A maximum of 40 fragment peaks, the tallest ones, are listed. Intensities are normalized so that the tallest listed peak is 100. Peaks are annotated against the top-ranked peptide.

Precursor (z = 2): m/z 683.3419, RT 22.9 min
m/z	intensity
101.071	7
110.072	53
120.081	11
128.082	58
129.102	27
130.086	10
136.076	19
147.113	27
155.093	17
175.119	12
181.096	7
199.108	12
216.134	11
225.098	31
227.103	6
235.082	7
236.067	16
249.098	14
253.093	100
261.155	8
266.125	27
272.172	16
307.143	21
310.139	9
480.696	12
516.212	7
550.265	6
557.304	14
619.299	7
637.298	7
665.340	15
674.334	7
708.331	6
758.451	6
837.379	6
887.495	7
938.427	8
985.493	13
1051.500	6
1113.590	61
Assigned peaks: 110.072 imm(H); 129.102 y1-H2O; 130.086 y1-NH3; 147.113 y1; 199.108 internal PE-CO; 225.098 a2; 227.103 internal PE; 235.082 b2-H2O; 253.093 b2; 557.304 y10 2+; 674.334 parent-H2O 2+; 758.451 y7; 887.495 y8; 1113.590 y10
Putative IDs:
- DHPEEAAAIERK, fairly confident, 90%
Mods: none
Monoisotopic mass: 1364.6684 Da
Precursor mass error: +0.6 ppm
Backbone bonds with an ion: 4 of 11
Protein: Spectrin beta chain (sma-1, G5EFW3)
Species: Caenorhabditis elegans
Observed mass: 1364.669 Da
Order not shown by the fragments: D1-H2, P3-E4, A6-R11

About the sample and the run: Species listed for the study: Caenorhabditis elegans and Homo sapiens. Proteins were subjected to digestion with trypsin. Acquisition details: instrument Q Exactive HF, fragmentation HCD.